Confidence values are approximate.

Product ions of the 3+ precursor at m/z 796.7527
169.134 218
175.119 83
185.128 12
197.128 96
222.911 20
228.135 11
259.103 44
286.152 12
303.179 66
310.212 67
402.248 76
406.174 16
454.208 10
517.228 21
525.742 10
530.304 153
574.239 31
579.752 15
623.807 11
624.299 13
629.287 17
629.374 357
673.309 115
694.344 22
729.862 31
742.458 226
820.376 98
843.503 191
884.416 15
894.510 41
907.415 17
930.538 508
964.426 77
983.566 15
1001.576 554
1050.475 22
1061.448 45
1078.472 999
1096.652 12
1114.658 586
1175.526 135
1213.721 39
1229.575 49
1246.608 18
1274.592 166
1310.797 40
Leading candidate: C[+57.0215]RQEVFSGNPVLASTIVQVQR 0.99
Modifications: carbamidomethylation on C1; Mass error: -0.7 ppm; Intensity explained: 96%; Protein match: Endoribonuclease L-PSP (NVIE_010580, A0A060HJ01); Residues: 110-130; Taxon: Nitrososphaera viennensis; Neutral mass: 2387.236 Da; Stretches of unproven order: C1-E4
What each peak is: {"int PV-28": 169.134, "y1": 175.119, "int LA": 185.128, "int PV": 197.128, "int VQ": 228.135, "int SGN": 259.103, "y2-17": 286.152, "y2": 303.179, "int PVL": 310.212, "y3": 402.248, "int FSGN": 406.174, "b7^2": 454.208, "y4": 530.304, "b4": 574.239, "b10-17^2": 579.752, "b11-17^2": 629.287, "y5": 629.374, "b5": 673.309, "b12^2": 694.344, "b13^2": 729.862, "y6": 742.458, "b6": 820.376, "y7": 843.503, "b7": 907.415, "y8": 930.538, "b8": 964.426, "y9-18": 983.566, "y9": 1001.576, "a9": 1050.475, "b9-17": 1061.448, "b9": 1078.472, "y10-18": 1096.652, "y10": 1114.658, "b10": 1175.526, "y11": 1213.721, "a11": 1246.608, "b11": 1274.592}

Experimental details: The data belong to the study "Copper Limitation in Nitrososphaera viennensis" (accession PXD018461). Origin (species): Nitrososphaera viennensis EN76. Sample conditions: strain: EN76; material: cells; treatment: copper limitation (TETA chelator); time: 13 days; extract: TRIzol protein extract. The protein sample was treated with trypsin for digestion. Instrument used: Q Exactive Plus. Where isotope peaks gave a fragment's charge, it was converted to its singly charged m/z.